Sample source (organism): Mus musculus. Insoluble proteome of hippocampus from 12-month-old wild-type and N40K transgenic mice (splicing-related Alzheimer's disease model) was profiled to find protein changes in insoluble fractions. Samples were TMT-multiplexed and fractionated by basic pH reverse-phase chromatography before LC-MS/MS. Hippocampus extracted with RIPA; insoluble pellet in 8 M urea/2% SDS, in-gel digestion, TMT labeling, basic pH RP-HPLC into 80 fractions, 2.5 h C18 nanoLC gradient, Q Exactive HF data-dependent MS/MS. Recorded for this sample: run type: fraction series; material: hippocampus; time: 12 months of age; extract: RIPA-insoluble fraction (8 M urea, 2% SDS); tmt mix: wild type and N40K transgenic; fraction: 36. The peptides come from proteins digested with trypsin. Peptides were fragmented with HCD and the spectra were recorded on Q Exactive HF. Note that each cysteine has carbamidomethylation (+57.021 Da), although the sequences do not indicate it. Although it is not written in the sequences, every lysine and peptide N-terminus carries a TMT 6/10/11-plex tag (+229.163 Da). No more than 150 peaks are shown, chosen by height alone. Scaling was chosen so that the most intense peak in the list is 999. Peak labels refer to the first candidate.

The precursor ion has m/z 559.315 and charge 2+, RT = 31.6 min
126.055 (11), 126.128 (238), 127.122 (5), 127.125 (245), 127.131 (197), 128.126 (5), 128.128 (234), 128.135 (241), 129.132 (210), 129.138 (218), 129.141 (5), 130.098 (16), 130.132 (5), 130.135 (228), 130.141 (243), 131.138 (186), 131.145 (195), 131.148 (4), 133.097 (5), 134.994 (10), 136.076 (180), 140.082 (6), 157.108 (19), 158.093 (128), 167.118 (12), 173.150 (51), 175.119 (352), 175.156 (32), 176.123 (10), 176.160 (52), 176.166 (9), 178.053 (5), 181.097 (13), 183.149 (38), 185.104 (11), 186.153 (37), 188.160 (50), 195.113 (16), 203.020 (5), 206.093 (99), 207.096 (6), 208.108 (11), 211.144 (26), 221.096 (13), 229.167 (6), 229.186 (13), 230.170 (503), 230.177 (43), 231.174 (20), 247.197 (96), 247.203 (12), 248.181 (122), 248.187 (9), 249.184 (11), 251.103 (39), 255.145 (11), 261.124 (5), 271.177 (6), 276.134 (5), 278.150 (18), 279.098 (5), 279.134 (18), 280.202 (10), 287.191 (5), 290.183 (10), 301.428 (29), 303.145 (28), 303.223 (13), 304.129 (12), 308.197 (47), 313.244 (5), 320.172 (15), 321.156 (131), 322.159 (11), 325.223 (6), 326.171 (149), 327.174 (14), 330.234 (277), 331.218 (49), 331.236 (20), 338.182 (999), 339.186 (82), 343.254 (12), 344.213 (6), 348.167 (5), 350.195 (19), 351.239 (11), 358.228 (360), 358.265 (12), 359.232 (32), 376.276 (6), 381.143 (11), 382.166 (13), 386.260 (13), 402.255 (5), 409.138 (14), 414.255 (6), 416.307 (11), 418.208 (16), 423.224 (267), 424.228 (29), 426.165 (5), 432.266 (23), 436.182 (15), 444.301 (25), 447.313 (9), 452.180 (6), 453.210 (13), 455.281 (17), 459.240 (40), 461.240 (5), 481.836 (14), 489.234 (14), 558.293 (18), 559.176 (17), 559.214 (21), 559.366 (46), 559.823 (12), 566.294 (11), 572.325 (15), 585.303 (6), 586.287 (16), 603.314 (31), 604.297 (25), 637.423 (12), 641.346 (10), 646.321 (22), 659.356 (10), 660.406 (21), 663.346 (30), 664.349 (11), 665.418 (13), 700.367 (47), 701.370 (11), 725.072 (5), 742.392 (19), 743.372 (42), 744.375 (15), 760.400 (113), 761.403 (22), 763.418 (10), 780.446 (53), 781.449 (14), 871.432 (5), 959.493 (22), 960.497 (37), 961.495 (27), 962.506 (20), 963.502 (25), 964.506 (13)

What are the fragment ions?
y1	175.119
y2	338.182
y3	453.210
y4	566.294
y5	663.346
y6	760.400
b1	358.228
b2	455.281
b4	665.418
b5	780.446
y1-H2O	157.108
y1-NH3	158.093
y2-H2O	320.172
y2-NH3	321.156
y3-NH3	436.182
y5-NH3	646.321
y6-H2O	742.392
y6-NH3	743.372
b5-NH3	763.418
a1	330.234
a4	637.423
internal PP-CO	167.118
internal PL-CO	183.149
internal PP	195.113
internal PL	211.144
internal DY-CO	251.103
internal DY	279.098
internal PPL	308.197
internal PLD	326.171
internal PPLD	423.224
internal PLDY	489.234
internal PPLDY	586.287
imm(Y)	136.076
intact tag	230.170
reporter ion	126.128
reporter ion	127.122
reporter ion	127.125
reporter ion	127.131
reporter ion	128.126
reporter ion	128.128
reporter ion	128.135
reporter ion	129.132
reporter ion	129.138
reporter ion	129.141
reporter ion	130.132
reporter ion	130.135
reporter ion	130.141
reporter ion	131.138
reporter ion	131.145
reporter ion	131.148
y1 13C	176.123
intact tag 13C	231.174
y2-NH3 13C	322.159
internal PLD 13C	327.174
a1 13C	331.236
y2 13C	339.186
b1 13C	359.232
internal PPLD 13C	424.228
y5 13C	664.349
y6-NH3 13C	744.375
y6 13C	761.403
b5 13C	781.449

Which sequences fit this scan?
QPPLDYR
Conf.: 0.99
Lower-ranked matches: n/a

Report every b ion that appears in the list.
b1, b2, b4 and b5.